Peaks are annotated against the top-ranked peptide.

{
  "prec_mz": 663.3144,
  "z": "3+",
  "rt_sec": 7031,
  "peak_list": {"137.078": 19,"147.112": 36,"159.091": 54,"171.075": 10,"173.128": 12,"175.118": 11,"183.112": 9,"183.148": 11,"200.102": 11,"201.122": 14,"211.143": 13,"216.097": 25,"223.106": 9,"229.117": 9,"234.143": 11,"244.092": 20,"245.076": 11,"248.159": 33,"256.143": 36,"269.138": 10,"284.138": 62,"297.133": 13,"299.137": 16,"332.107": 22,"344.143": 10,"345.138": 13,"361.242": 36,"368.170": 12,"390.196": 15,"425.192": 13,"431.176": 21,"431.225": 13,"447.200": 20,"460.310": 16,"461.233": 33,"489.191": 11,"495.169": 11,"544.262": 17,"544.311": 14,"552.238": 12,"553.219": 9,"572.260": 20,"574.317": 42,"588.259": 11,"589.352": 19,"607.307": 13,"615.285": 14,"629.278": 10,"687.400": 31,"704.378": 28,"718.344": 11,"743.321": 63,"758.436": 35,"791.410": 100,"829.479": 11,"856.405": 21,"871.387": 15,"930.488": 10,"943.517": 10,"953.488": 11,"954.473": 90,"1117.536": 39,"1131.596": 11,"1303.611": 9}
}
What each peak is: y1 +K (147.11), y2 +T (248.16), y3 +L (361.24), y4 +V (460.31), y5 +E (589.35), y6 +D (704.38), y7 +S (791.41), y8 +Y (954.47), y9 +Y (1117.54), y10 +W (1303.61), b5 (489.19), b6 +V (588.26), b8 +PW (871.39), internal SDE (332.11), internal DEV (344.14), internal TNE (345.14), internal SDEV (431.18), internal PWY (447.20), internal YSDE (495.17), imm. W (159.09)
Best hit: GSTNEVPWYYSDEVLTK
Conf.: high, 99%
PTMs: none
Chemical formula: C90H130N20O31
Theoretical neutral mass: 1986.9211 Da
Share of listed intensity explained: 43%
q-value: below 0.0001
From protein: Neoverrucotoxin subunit beta-like (LOC115571486, A0A671Y414)
Taxon: Sparus aurata
Precursor neutral mass: 1986.921 Da
Stretches of unproven order: G1-E5

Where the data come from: Taxon: Sparus aurata. Sample details: material: skin mucus; treatment: hypoxia. The protein sample was treated with trypsin for digestion. Spectra were acquired on Q Exactive.